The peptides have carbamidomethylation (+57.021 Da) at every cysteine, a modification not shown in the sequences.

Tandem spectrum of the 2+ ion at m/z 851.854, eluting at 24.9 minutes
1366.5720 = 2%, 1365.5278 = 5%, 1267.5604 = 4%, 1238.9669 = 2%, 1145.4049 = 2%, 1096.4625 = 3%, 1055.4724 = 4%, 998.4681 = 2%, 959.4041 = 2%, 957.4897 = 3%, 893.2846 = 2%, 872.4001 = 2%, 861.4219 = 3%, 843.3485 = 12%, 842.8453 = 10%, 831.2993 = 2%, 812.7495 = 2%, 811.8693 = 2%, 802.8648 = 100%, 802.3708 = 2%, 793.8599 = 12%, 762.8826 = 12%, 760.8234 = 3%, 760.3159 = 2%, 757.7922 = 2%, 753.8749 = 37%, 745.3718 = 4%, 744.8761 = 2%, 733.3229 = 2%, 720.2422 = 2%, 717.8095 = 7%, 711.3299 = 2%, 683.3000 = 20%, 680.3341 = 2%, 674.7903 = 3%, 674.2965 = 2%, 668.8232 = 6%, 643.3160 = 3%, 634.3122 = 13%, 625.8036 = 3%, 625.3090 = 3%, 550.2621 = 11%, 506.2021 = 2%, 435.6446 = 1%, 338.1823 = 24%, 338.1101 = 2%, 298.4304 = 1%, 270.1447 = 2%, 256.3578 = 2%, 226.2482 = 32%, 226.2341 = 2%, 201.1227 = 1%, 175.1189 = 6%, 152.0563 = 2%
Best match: LGS(+79.97)PATHKNS(+79.97)PDYR
Estimated confidence: 0.99
Could also be: n/a
Formula: C66H105N21O28P2
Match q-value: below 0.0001
Source protein: Serine/threonine-protein kinase PBL27 (PBL27, Q1PDV6)
Location: 409-422
Taxon: Arabidopsis thaliana
Stretches of unproven order: L1-S3, P4-A5, N9-S10, P11-D12
Peak identities:
* 175.12 = y1
* 270.14 = int(PAT)
* 338.11 = b3
* 338.18 = y2
* 506.20 = b5
* 550.26 = y4
* 634.31 = y11-H3PO4(2+)
* 674.30 = y11-H2O(2+)
* 674.79 = y11-NH3(2+)
* 683.30 = y11(2+)
* 717.81 = y12-H3PO4(2+)
* 733.32 = y6-H3PO4
* 757.79 = y12-H2O(2+)
* 802.86 = precursor-H3PO4(2+)
* 831.30 = y6
* 842.85 = precursor-H2O(2+)
* 843.35 = precursor-NH3(2+)
* 861.42 = y7-H3PO4
* 872.40 = b8
* 959.40 = y7
* 998.47 = y8-H3PO4
* 1055.47 = b10-H3PO4
* 1096.46 = y8
* 1267.56 = b12-H3PO4
* 1365.53 = b12

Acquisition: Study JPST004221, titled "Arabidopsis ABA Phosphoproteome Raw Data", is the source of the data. Taxon: Arabidopsis thaliana. Recorded for this sample: strain: Col-0; genotype: wild type; material: root; treatment: abscisic acid (ABA); dose: 50 µM; time: 0 min; extract: phosphopeptide enrichment (HAMMOC). Protease used: trypsin. Which instrument and fragmentation? Q Exactive and HCD.